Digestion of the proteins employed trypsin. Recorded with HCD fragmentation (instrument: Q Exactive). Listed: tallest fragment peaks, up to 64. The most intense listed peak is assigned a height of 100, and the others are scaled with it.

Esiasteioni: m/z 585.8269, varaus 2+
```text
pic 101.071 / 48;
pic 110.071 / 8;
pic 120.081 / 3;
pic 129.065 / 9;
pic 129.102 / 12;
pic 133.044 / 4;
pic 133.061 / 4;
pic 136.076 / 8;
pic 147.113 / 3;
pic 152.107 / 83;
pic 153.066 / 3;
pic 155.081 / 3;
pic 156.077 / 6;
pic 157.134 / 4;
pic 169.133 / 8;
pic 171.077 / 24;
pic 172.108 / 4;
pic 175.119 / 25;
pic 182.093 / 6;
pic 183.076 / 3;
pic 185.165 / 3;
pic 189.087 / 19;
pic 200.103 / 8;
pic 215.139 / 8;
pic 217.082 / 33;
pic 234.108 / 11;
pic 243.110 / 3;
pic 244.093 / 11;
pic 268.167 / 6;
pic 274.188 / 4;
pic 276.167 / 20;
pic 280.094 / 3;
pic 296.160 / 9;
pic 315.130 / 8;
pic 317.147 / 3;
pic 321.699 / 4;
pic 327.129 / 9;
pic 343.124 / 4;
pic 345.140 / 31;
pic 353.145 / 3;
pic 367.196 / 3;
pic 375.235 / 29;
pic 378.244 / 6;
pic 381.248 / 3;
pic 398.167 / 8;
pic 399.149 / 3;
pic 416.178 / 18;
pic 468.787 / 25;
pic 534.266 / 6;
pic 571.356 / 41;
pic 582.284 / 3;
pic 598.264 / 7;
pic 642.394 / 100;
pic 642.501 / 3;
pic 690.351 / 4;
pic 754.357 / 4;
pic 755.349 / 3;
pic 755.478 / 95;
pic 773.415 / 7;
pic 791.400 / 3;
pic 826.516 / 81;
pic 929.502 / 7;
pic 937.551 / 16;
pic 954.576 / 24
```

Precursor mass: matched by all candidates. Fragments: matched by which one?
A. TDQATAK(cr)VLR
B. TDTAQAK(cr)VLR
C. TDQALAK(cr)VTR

C, peptide TDQALAK(cr)VTR. Count of matched b and y ions: 8 for A, 3 for B and 13 for C.

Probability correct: 99%
Peak labels: y1 (175.119), y2 (276.167), y3 (375.235), y4 (571.356), y5 (642.394), y5^2+ (321.699), y6 (755.478), y6^2+ (378.244), y7 (826.516), y8 (954.576), b2 (217.082), b3 (345.140), b4 (416.178), y8-17 (937.551), y8-18^2+ (468.787), b3-18 (327.129), b4-18 (398.167), b4-17 (399.149), b6-18 (582.284), a2 (189.087), a3 (317.147), internal QA-28 (172.108), internal QA (200.103), internal DQ (244.093), internal AK(cr) (268.167), internal DQA (315.130), internal LAK(cr) (381.248), immonium Q (101.071)